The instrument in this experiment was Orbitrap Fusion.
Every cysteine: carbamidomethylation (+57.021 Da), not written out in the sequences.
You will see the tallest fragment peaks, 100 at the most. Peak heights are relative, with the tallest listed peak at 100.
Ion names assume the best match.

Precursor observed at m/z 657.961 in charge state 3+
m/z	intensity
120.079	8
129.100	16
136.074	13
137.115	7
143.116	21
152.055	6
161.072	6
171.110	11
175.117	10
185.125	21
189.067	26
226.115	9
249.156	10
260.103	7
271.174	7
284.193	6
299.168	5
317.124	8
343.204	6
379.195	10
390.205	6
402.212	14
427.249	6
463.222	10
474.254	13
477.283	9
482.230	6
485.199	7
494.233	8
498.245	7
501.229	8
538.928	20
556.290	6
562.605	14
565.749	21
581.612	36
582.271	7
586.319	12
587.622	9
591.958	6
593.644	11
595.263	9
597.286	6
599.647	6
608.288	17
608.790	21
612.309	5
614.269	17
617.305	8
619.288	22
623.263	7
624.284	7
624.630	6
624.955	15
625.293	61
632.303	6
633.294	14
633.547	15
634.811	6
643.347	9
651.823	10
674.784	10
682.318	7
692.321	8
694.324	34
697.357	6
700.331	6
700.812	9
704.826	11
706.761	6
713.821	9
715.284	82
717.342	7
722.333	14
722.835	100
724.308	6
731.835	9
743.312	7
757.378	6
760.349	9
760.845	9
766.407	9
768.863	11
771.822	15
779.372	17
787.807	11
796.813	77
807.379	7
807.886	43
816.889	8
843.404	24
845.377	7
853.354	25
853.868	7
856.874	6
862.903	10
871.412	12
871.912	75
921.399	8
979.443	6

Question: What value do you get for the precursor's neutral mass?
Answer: Subtract 1.00728 from the m/z and multiply the result by 3: 1970.861 Da.

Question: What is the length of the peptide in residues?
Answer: The peptide has 18 residues.

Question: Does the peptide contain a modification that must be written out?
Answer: Yes. To be listed: a heavy SILAC label on R11, phosphorylation on S14 and a heavy SILAC label on R18.

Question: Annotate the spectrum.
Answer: 185.125 y(1), 427.249 y(3), 556.290 y(4), 674.784 y(11)++, 743.312 y(12)++, 771.822 y(13)++, 856.874 y(15)++, 595.263 y(16)+++, 614.269 y(17)+++, 189.067 b(2), 260.103 b(3), 317.124 b(4), 624.284 b(7), 625.293 b(13)++, 474.254 y(8)-H3PO4++, 597.286 y(10)-H3PO4++, 694.324 y(12)-H3PO4++, 722.835 y(13)-H3PO4++, 779.372 y(14)-H3PO4++, 807.886 y(15)-H3PO4++, 843.404 y(16)-H3PO4++, 871.912 y(17)-H3PO4++, 724.308 b(15)-H3PO4++, 845.377 b(17)-H3PO4++, 161.072 a(2), 299.168 int. GAGL

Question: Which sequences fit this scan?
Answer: MGAGLGHGMDR(+10)VGS(ph)EIER(+10) [0.99]